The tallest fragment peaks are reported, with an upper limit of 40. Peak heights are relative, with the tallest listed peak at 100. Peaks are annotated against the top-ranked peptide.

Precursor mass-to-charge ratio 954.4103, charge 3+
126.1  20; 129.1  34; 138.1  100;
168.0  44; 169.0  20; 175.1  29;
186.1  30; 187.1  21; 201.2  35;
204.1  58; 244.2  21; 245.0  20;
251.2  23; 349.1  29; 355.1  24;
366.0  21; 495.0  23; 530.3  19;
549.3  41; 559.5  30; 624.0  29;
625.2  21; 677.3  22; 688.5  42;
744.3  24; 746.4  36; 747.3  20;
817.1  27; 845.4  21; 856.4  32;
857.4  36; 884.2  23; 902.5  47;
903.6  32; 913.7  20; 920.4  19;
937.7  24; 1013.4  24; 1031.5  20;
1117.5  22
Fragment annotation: none
ID: unassigned

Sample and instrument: Organism: Mus musculus. Mass spectrometer: Orbitrap Fusion Lumos. Fragments were measured at unit resolution, so match them within 0.5 m/z.